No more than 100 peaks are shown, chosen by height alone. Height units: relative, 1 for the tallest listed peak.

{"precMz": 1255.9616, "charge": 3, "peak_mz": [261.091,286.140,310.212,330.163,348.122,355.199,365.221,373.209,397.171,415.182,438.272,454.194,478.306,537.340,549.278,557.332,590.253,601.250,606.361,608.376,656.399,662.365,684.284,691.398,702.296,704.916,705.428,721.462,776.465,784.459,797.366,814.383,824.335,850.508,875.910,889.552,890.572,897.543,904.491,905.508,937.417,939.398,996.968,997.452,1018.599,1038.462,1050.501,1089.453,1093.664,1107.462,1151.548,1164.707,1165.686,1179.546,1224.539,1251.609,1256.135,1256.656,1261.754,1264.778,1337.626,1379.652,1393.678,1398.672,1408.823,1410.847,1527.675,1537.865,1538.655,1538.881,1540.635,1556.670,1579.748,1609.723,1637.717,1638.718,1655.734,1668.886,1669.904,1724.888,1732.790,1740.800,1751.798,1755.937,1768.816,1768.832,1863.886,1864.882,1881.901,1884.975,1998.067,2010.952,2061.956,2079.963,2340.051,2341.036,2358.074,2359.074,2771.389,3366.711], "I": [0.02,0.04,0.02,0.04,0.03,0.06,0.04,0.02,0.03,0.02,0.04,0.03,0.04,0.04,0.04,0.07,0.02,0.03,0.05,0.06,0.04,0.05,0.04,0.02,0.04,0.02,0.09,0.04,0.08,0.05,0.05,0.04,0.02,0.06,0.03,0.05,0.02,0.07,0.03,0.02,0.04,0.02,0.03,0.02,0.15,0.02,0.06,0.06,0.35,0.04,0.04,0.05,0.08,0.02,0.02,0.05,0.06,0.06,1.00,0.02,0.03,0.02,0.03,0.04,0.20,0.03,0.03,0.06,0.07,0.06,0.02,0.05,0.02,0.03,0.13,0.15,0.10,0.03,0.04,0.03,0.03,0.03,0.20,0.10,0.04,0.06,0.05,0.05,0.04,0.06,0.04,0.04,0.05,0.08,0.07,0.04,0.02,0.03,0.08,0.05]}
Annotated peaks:
ion	m/z
y12	1261.754
y10	1093.664
y13	1408.823
b16-NH3	1751.798
b15-NH3	1638.718
b15-H2O	1637.717
b15	1655.734
y16	1755.937
b19-H2O	2079.963
b14-H2O	1538.655
b21-H2O	2340.051
y8	897.543
y5	557.332
y14	1537.865
b10-H2O	1089.453
y17	1884.975
y14 isotope	1538.881
y3-H2O	355.199
internal PVIQVA	608.376
y7	784.459
b17-H2O isotope	1864.882
internal PAPVIQ	606.361
b14	1556.670
internal PSHQVI	662.365
b17-H2O	1863.886
y11	1164.707
internal PAPV	365.221
internal PVIQV	537.340
y6	656.399
internal PSHQV	549.278
b16	1768.816
b21-H2O isotope	2341.036
b17	1881.901
internal PAPVI	478.306
internal PVIQ	438.272
y18	1998.067
b10	1107.462
b18	2010.952
b7-NH3	702.296
internal ESM	348.122
b6-NH3	601.250
b21 isotope	2359.074
b16-H2O++	875.910
b18-H2O++	996.968
b4-NH3	415.182
y13++	704.916
b21++	1179.546
b21	2358.074
internal PVI	310.212
y3	373.209
internal ME	261.091
ID: QTTTGETLC[+57.0215]DPSHQVILESMEFPAPVIQVAIEPK
Match confidence: 0.99
Alternative assignments: none in contention
Modifications: carbamidomethylation on C9 | Elemental formula: C165H265N41O55S2 | Precursor error: -0.3 ppm | Matched intensity: 67% | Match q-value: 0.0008 | Protein: Elongation factor G (fusA1, A0ABY3Z3I9) | Position in protein: 395-428 | Species: Streptomyces rimosus | Observed mass: 3764.863 Da | Stretches of unproven order: Q1-D10, P11-Q14, S19-M20, P25-V26, A30-I31, E32-K34

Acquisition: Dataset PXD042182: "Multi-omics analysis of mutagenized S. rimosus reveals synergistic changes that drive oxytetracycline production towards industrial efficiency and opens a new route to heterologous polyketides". Material from Streptomyces rimosus subsp. rimosus was analysed. Conditions of this sample: material: cells. The enzyme used for digestion was trypsin. Data acquired on Q Exactive HF. Fragment m/z values are singly charged equivalents where a charge could be assigned, and as recorded otherwise.